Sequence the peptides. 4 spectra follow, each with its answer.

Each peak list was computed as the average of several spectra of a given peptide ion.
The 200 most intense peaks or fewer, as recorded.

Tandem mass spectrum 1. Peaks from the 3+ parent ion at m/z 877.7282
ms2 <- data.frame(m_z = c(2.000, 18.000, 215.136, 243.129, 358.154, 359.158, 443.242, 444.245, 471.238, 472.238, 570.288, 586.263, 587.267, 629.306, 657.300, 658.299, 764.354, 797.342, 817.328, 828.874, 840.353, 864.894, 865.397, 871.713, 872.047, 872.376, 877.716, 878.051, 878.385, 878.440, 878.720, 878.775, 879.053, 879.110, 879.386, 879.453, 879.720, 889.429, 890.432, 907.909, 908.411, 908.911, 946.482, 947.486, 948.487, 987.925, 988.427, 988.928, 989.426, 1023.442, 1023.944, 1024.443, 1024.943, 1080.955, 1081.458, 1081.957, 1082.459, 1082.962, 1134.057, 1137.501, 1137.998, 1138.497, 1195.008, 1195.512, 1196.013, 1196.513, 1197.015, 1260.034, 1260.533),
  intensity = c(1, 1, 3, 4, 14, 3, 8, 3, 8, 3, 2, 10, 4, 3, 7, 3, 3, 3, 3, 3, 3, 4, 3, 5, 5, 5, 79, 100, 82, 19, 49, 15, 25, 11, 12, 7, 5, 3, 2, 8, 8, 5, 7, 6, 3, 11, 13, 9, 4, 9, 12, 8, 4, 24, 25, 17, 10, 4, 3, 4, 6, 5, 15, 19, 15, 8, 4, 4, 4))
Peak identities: p+++ M+1 at 878.05, p+++ M+2 at 878.39, p+++ at 877.72, p+++ M+3 at 878.72, y18++ M+1 at 1081.46, y18++ at 1080.96, y20++ M+1 at 1195.51, y18++ M+2 at 1081.96, y20++ at 1195.01, y20++ M+2 at 1196.01, b3 at 358.15, y16++ M+1 at 988.43, y17++ M+1 at 1023.94, y16++ at 987.93, y18++ M+3 at 1082.46, b5 at 586.26, y16++ M+2 at 988.93, y17++ at 1023.44, b4 at 471.24, y17++ M+2 at 1024.44, y20++ M+3 at 1196.51, y15++ M+1 at 908.41, a4 at 443.24, y15++ at 907.91, b6 at 657.30, y19++ M+1 at 1138.00, y19++ M+2 at 1138.50, p-H2O+++ M+1 at 872.05, p-H2O+++ M+2 at 872.38, p-H2O+++ at 871.71, y15++ M+2 at 908.91, y19++ at 1137.50, b2 at 243.13, y16++ M+3 at 989.43, y17++ M+3 at 1024.94, b5 M+1 at 587.27, b4 M+1 at 472.24, b6 M+1 at 658.30, a2 at 215.14, b7 at 817.33, y13++ at 828.87, y7 at 889.43, a4 M+1 at 444.25, a6 at 629.31, y12++ at 764.35, b3 M+1 at 359.16, y7 M+1 at 890.43, y9++ at 570.29
Sequence: LEDIDAC[Carbamidomethyl]SAEC[Carbamidomethyl]EVHIAQEWLDK 90%
Modifications: carbamidomethylation on C7 and carbamidomethylation on C11
Cleavages seen: 10 of 21

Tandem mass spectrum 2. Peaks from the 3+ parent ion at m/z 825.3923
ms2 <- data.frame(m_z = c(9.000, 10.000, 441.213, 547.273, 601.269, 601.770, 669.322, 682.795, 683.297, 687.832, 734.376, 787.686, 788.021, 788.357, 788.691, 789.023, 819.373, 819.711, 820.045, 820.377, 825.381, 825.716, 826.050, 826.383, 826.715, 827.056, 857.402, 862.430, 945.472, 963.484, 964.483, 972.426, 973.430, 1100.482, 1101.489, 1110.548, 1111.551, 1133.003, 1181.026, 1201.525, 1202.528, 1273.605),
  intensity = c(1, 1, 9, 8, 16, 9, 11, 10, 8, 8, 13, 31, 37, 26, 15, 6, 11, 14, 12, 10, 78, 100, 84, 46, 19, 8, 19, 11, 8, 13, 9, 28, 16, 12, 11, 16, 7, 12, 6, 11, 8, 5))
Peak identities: p+++ M+1 at 825.72, p+++ M+2 at 826.05, p+++ at 825.38, p+++ M+3 at 826.38, y20+++ M+1 at 788.02, y20+++ at 787.69, y8 at 972.43, y20+++ M+2 at 788.36, y7 at 857.40, y8 M+1 at 973.43, b10 at 1110.55, y10++ at 601.27, y20+++ M+3 at 788.69, p-H2O+++ M+1 at 819.71, b9 at 963.48, b7 at 734.38, y9 at 1100.48, p-H2O+++ M+2 at 820.05, y9 M+1 at 1101.49, y10 at 1201.53, y5 at 669.32, p-H2O+++ at 819.37, b8 at 862.43, y11++ at 682.80, p-H2O+++ M+3 at 820.38, b9 M+1 at 964.48, y3 at 441.21, y10++ M+1 at 601.77, y11++ M+1 at 683.30, y10 M+1 at 1202.53, b9-H2O at 945.47, b10 M+1 at 1111.55, y20++ at 1181.03, b11 at 1273.61
Sequence: IPGYGFVQTFYTQDTSDLHER 99%
Modifications: none
Cleavages seen: 11 of 20

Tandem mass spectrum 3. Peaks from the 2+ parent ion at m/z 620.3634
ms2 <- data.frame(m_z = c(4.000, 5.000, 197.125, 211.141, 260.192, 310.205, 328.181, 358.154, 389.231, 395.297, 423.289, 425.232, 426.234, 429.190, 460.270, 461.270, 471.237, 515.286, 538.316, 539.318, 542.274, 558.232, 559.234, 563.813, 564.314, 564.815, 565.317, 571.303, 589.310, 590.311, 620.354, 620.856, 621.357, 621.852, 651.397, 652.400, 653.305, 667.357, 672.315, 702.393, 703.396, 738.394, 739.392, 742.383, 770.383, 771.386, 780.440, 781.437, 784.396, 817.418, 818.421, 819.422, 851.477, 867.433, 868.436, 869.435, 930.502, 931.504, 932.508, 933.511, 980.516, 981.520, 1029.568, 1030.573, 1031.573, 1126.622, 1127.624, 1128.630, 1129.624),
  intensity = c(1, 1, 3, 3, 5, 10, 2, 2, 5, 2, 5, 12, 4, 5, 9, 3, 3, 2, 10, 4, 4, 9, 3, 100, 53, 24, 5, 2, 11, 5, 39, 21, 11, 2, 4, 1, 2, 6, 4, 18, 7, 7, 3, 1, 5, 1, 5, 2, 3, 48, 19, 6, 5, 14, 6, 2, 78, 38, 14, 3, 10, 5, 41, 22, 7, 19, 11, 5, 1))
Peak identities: y10++ at 563.81, y8 at 930.50, y10++ M+1 at 564.31, y7 at 817.42, y9 at 1029.57, p++ at 620.35, y8 M+1 at 931.50, y10++ M+2 at 564.82, y9 M+1 at 1030.57, p++ M+1 at 620.86, y7 M+1 at 818.42, y10 at 1126.62, y6 at 702.39, y8 M+2 at 932.51, int. PVLD at 425.23, y5 at 589.31, y10 M+1 at 1127.62, p++ M+2 at 621.36, b3 at 310.21, b5 at 538.32, b9 at 980.52, y4 at 460.27, y6 M+1 at 703.40, y9 M+2 at 1031.57, int. PVLDIE at 667.36, y7 M+2 at 819.42, y2 at 260.19, b7 at 780.44, y10 M+2 at 1128.63, y3 at 389.23, y10++ M+3 at 565.32, y5 M+1 at 590.31, int. DIEA at 429.19, b8 at 851.48, b4 at 423.29, b9 M+1 at 981.52, b6 at 651.40, b5 M+1 at 539.32, int. PVLD M+1 at 426.23, y8 M+3 at 933.51, int. PV at 197.13, b2 at 211.14, int. LDIE at 471.24, y4 M+1 at 461.27, a4 at 395.30, int. DIE at 358.15, b7 M+1 at 781.44, y5-H2O at 571.30, p++ M+3 at 621.85, int. VLD at 328.18, y9++ at 515.29, y10 M+3 at 1129.62, b6 M+1 at 652.40
Sequence: IPVLDIEAEIK 99%
Modifications: none
Cleavages seen: 9 of 10

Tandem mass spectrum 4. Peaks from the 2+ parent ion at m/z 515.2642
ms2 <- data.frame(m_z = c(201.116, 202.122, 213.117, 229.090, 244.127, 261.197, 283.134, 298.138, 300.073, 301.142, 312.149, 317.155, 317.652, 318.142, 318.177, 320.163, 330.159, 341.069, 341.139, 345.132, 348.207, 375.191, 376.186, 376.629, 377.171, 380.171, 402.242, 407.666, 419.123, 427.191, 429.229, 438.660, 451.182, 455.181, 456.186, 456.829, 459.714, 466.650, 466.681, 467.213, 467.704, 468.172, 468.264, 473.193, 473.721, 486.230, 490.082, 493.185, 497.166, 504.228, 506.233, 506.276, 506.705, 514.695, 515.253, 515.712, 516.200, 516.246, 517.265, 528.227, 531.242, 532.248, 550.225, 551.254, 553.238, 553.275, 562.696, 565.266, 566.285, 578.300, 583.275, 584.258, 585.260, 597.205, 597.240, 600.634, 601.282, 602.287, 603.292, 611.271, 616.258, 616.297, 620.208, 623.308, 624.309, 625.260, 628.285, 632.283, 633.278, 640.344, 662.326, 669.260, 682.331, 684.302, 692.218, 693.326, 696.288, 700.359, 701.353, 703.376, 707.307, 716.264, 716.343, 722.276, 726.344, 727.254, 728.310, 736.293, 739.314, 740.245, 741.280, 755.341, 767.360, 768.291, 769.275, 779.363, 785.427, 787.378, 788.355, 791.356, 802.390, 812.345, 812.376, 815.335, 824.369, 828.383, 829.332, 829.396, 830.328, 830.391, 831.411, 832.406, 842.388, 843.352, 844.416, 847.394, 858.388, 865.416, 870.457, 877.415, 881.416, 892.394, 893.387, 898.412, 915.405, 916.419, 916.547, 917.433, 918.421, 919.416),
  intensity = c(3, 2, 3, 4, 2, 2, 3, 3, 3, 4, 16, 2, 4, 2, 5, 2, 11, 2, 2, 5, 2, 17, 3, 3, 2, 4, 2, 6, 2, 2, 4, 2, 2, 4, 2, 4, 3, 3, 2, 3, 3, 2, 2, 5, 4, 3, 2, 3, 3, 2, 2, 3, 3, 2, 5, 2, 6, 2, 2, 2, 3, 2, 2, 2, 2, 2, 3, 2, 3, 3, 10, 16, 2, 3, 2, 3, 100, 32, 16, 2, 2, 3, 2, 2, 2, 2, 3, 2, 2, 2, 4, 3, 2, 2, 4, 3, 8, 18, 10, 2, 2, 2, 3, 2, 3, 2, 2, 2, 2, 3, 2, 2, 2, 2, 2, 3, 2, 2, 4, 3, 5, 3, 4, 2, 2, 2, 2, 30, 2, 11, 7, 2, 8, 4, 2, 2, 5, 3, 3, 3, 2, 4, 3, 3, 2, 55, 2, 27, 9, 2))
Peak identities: y6 at 601.28, y9 at 916.42, y6 M+1 at 602.29, y8 at 829.40, y9 M+1 at 917.43, y7 at 700.36, y4 at 375.19, y6-NH3 at 584.26, b3-H2O at 312.15, y6 M+2 at 603.29, y8 M+1 at 830.39, b3 at 330.16, y7 M+1 at 701.35, y6-H2O at 583.28, y9 M+2 at 918.42, p++ at 515.25, y3 at 318.18, y6++ at 301.14, int. GGN at 229.09, y8-NH3 at 812.38, b4 at 429.23, int. PEGGN at 455.18, b2 at 201.12, b9-H2O at 865.42, y9-H2O at 898.41, y5-H2O at 486.23, y5 at 504.23, p-H2O++ at 506.23, y2-NH3 at 244.13, int. PEGG at 341.14, int. PEGGN M+1 at 456.19, y7-H2O at 682.33, y9 M+3 at 919.42, y6-NH3 M+1 at 585.26
Sequence: ISEVPEGGNK 99%
Modifications: none
Cleavages seen: 7 of 9

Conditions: Sample from Zea mays. Precursors were fragmented using CID.